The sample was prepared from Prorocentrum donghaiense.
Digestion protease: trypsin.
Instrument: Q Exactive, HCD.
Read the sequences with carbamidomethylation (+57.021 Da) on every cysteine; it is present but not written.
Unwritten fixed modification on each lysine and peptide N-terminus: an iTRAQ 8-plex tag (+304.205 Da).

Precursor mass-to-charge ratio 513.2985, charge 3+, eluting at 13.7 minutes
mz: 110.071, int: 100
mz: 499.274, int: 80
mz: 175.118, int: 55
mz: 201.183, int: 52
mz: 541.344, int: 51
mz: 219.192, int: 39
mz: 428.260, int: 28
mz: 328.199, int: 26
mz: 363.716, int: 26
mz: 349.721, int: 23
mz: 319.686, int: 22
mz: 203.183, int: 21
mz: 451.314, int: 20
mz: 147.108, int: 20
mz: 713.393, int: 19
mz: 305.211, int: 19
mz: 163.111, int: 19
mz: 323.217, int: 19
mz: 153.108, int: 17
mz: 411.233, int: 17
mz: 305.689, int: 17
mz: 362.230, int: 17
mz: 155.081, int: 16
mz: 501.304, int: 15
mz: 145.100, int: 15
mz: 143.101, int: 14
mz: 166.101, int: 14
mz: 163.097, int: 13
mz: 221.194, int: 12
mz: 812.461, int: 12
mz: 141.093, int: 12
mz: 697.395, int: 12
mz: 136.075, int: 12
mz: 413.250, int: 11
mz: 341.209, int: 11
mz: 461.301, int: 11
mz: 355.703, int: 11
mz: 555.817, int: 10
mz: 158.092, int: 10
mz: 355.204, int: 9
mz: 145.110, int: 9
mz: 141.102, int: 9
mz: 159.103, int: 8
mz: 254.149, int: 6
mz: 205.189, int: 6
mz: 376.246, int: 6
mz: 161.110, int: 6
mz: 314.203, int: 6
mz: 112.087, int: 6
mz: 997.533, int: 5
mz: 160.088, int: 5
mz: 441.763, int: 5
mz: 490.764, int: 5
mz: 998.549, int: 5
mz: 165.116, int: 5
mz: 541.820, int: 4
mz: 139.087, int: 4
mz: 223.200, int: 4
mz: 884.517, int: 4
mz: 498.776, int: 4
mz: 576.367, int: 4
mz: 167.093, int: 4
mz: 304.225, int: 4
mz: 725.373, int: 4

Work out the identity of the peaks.
imm. H (110.071), imm. R-17 (112.087), internal PG (155.081), y1-17 (158.092), y1 (175.118), internal PGV (254.149), whole tag (305.211), b3-17^2 (319.686), b3^2 (328.199), b4-17^2 (355.204), b4^2 (363.716), y4-17 (411.233), b5^2 (413.250), y4 (428.260), b6^2 (441.763), b7-17^2 (490.764), b7^2 (499.274), b2-17 (501.304), y5 (541.344), b8^2 (555.817), y7 (713.393), y8 (812.461), b7 (997.533)

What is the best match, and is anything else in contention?
RGHAVGDIPGVR (very strong, 98%)

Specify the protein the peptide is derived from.
40S ribosomal protein S23 (PCOR1329_LOCUS13363, A0ABN9QR14, Prorocentrum cordatum), residues 134 to 145; it is shared, with other genes numbering 3.

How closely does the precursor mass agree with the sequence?
theoretical_mz=513.3003; error=-3.6 ppm.

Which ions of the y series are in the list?
y1, y4, y5, y7 and y8.

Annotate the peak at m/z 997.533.
The peak at m/z 997.533 is assigned to b7, which represents the first 7 residues (RGHAVGD), charge 1+.